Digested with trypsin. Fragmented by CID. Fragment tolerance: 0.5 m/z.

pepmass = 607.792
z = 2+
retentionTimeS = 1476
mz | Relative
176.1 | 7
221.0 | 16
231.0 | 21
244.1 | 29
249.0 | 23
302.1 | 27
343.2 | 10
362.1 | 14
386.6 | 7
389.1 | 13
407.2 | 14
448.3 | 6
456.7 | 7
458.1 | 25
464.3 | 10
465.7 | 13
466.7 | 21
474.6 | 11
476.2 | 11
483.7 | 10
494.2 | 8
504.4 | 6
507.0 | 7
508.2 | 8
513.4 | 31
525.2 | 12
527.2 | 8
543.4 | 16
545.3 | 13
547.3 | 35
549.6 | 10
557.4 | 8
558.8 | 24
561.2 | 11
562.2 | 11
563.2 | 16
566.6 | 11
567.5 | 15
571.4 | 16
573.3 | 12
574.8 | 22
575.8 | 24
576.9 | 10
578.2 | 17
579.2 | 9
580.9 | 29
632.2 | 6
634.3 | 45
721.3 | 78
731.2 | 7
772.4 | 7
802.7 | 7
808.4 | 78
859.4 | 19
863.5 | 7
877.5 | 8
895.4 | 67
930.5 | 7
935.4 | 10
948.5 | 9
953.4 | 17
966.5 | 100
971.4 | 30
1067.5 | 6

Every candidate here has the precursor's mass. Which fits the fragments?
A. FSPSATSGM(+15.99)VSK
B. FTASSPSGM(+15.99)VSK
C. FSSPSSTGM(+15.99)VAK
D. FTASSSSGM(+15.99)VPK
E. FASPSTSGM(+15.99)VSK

D fits best. Count of matched b and y ions: 1 for A, 10 for B, 2 for C, 16 for D and 1 for E.

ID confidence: 0.99
Ions assigned:
- 966.5: y10+
- 721.3: y7+
- 808.4: y8+
- 895.4: y9+
- 634.3: y6+
- 547.3: y5+
- 971.4: b10+
- 244.1: y2+
- 302.1: b3-H2O+
- 249.0: b2+
- 231.0: b2-H2O+
- 953.4: b10-H2O+
- 221.0: a2+
- 563.2: b6-H2O+
- 407.2: b4+
- 389.1: b4-H2O+
- 476.2: b5-H2O+
- 483.7: y10++
- 343.2: y3+
- 494.2: b5+
- 877.5: y9-H2O+
- 1067.5: y11+
- 448.3: y9++